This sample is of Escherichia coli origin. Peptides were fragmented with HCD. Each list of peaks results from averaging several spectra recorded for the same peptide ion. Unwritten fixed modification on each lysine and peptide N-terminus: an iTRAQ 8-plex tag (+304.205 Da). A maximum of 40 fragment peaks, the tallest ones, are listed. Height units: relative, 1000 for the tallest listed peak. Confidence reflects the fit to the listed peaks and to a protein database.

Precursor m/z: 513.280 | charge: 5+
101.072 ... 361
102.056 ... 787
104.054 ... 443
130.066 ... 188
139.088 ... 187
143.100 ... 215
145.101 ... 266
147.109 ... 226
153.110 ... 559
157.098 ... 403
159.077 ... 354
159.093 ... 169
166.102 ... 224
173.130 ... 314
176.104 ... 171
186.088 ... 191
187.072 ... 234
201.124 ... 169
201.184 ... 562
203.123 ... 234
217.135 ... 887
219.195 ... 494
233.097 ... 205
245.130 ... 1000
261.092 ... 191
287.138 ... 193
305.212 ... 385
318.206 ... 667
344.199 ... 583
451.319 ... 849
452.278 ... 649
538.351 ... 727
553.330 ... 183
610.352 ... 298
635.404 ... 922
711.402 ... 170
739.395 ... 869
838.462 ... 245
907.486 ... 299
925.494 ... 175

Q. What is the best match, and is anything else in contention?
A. FTGEVSLTGQPFVMEPSK, near certain

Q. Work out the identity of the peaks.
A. [(451.319, "y_1"), (538.351, "y_2"), (635.404, "y_3"), (318.206, "y_3^2"), (452.278, "b_1"), (553.330, "b_2"), (610.352, "b_3"), (739.395, "b_4"), (838.462, "b_5"), (925.494, "b_6"), (907.486, "b_6-H2O"), (711.402, "a_4"), (287.138, "internal TGQ"), (344.199, "internal PFV"), (101.072, "Imm-Q"), (102.056, "Imm-E"), (104.054, "Imm-M"), (305.212, "cleaved tag")]

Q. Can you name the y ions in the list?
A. y1, y2 and y3.